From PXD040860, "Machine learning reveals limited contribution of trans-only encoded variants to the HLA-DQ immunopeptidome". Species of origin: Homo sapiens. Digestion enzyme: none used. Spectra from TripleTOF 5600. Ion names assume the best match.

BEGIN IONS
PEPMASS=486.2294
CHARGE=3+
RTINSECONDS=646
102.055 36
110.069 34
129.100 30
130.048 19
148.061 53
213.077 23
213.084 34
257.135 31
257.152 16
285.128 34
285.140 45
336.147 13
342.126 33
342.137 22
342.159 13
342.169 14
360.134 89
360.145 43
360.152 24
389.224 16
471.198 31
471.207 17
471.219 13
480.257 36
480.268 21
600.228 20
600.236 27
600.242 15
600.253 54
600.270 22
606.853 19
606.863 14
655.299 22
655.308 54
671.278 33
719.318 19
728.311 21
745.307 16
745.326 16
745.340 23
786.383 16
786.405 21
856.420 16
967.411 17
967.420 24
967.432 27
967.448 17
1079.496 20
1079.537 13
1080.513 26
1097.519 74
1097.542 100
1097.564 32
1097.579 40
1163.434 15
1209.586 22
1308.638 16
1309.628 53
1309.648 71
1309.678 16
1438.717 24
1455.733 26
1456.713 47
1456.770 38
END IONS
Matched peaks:
- y1, 148.061
- y3, 360.145
- y7, 786.405
- b2, 285.140
- b3, 342.159
- b4, 471.198
- b5, 600.242
- b6, 671.278
- b6(2+), 336.147
- b7, 728.311
- b8, 856.420
- b10, 1097.542
- b12, 1309.628
- b12(2+), 655.308
- y1-18, 130.048
- y3-18, 342.126
- y10-18, 1097.519
- b10-18, 1079.537
- b10-17, 1080.513
- a2, 257.135
- immonium E, 102.055
- immonium H, 110.069
Best hit: HFGEEAGKIQPDE
Assignment confidence: confident
Alternative assignments: none found
Calculated monoisotopic mass: 1455.6630 Da | Explained intensity: 41% | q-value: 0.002 | From protein: Disheveled-associated activator of morphogenesis 1 (DAAM1, Q9Y4D1) | Protein positions: 959-971 | Neutral mass: 1455.666 Da